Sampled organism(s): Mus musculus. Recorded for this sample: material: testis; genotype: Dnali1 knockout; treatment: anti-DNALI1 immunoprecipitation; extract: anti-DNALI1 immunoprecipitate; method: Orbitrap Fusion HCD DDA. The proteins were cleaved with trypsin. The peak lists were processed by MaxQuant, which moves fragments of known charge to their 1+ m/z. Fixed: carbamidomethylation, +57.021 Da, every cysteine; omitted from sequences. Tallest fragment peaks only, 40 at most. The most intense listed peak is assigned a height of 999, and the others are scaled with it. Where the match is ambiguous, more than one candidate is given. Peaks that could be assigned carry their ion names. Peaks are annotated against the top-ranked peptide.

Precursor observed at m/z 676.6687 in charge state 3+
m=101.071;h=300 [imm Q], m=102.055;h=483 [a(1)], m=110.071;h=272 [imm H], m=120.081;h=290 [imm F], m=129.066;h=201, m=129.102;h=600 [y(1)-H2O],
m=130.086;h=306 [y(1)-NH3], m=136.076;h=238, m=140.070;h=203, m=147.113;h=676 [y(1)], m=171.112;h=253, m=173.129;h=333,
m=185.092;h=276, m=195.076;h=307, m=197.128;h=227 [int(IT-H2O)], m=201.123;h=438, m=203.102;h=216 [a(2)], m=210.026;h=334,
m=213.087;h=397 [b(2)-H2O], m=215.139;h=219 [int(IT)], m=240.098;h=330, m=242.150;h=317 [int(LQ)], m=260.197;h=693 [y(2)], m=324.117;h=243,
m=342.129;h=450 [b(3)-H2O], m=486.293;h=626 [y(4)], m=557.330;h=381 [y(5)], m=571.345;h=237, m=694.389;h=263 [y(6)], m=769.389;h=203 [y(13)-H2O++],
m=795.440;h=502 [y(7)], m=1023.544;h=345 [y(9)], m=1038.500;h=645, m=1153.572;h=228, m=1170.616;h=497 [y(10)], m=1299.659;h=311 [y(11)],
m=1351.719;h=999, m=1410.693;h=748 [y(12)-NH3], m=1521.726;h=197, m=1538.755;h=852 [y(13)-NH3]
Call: ETELQQEFDITHAPELK
Probability: 99%
Modifications: none
Monoisotopic mass: 2026.9848 Da
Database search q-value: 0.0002
Protein's organism: Mus musculus
Precursor neutral mass: 2026.984 Da